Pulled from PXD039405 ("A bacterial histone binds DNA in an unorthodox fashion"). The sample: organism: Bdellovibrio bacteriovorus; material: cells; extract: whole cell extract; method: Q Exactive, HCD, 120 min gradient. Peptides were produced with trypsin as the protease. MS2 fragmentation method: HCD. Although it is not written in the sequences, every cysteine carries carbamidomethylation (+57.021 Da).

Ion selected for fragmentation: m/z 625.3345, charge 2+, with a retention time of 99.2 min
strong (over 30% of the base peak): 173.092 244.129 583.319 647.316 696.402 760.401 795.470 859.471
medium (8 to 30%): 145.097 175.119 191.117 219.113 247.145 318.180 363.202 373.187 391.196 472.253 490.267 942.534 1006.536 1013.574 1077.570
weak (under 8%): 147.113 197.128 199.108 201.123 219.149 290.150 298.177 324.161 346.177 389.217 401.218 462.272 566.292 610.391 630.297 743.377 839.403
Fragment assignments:
mz,ion
175.119,y1 +R
647.316,y5
324.161,y5++
760.401,y6 +I
859.471,y7 +V
1006.536,y8 +F
1077.570,y9 +A
173.092,b2 +TA
244.129,b3 +A
391.196,b4 +F
490.267,b5 +V
583.319,y5-CH4SO
630.297,y5-NH3
696.402,y6-CH4SO
743.377,y6-NH3
795.470,y7-CH4SO
942.534,y8-CH4SO
1013.574,y9-CH4SO
566.292,y10-NH3++
373.187,b4-H2O
472.253,b5-H2O
145.097,a2
363.202,a4
462.272,a5
191.117,internal AF-CO
197.128,internal PV
219.113,internal AF
219.149,internal FV-CO
247.145,internal FV
290.150,internal AAF
318.180,internal AFV
389.217,internal AAFV
Proposed sequence: TAAFVIPVM(+15.99)ER
Match confidence: near certain, 99%
Calculated monoisotopic mass: 1248.6536 Da | Precursor mass error: +0.6 ppm | Share of listed intensity explained: 96% | Backbone bonds with an ion: 6 of 10 | From protein: ATP-dependent RNA helicase (B9G79_02180, A0A1Z3N4Q4) | Protein's organism: Bdellovibrio bacteriovorus | Neutral mass: 1248.654 Da | Order taken from the database: T1-A2, P7-E10